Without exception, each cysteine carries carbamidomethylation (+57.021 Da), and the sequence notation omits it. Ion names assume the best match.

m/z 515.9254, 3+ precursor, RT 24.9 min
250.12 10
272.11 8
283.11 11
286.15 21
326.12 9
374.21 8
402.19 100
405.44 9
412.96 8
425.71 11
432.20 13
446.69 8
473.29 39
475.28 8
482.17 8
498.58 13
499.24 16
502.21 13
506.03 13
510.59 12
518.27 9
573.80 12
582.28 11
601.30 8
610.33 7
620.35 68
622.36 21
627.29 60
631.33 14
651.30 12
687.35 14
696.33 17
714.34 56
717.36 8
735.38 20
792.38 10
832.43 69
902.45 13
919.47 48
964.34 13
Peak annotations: 286.15 -> y2-NH3, 402.19 -> b3, 473.29 -> y4, 499.24 -> b4, 620.35 -> y5, 696.33 -> b6-H2O, 714.34 -> b6, 735.38 -> y6, 832.43 -> y7, 919.47 -> y8
Proposed sequence: RMNPQSPDFGIQR
Confidence: secure
Mods: none
Elemental formula: C65H104N22O20S
Calculated monoisotopic mass: 1544.7518 Da
Bond coverage: 7 of 12
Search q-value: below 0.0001
Protein: Lon protease (lon, A5FG89)
Location: 314-326
Taxon: Flavobacterium johnsoniae
Residues the ladder does not order: R1-N3, G10-R13

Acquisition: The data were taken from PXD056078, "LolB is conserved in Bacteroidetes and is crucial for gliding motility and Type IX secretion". Sample organism: Flavobacterium johnsoniae. Proteins were digested with trypsin. Tandem mass spectra were obtained on timsTOF Pro.